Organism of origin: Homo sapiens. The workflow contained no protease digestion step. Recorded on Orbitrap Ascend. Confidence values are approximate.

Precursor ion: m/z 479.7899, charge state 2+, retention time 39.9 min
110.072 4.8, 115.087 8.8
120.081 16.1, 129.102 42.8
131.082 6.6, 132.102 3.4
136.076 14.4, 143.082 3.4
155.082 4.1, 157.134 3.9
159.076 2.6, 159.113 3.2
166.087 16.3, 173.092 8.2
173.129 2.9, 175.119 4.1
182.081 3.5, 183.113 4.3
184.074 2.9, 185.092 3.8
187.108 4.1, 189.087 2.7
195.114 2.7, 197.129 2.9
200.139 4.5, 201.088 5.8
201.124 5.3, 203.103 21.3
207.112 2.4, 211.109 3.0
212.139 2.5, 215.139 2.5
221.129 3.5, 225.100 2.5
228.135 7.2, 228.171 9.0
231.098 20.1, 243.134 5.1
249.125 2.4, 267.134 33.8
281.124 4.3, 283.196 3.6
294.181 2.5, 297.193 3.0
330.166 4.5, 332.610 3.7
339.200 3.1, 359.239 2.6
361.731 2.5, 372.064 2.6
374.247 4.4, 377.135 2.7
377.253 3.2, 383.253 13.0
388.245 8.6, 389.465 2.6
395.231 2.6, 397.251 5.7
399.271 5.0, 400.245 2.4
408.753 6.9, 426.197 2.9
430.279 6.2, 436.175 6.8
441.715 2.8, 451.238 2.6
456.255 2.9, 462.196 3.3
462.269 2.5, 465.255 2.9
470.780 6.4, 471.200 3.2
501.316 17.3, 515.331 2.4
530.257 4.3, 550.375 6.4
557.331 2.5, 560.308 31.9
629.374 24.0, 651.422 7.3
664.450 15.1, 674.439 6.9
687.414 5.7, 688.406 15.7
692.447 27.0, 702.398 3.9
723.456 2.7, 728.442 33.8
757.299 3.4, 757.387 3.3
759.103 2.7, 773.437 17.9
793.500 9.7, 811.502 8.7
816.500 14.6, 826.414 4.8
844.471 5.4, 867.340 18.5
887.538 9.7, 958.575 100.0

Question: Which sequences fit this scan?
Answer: AAKKPPVTF
Estimated confidence: almost certain
Alternatives: n/a

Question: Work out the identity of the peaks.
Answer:
958.58  parent
267.13  y2
560.31  y5
692.45  b7
166.09  y1
120.08  immonium F
688.41  y6
664.45  a7
816.50  y7
887.54  y8
793.50  b8
115.09  a2
388.25  b8-H2O 2+
674.44  b7-H2O
408.75  y7 2+
397.25  b8 2+
399.27  b4
200.14  b4 2+
143.08  b2
297.19  b6 2+
395.23  internal PPVT
294.18  internal PPV
400.25  y7-NH3 2+
249.13  y2-H2O
Probable co-eluting peptide: TEVQAARAL, charge 2, m/z 479.77; its peaks: y1 132.10, b2 231.10, b3 330.17, y3 359.24, y4 430.28, y5 501.32, y6 629.37, y7 728.44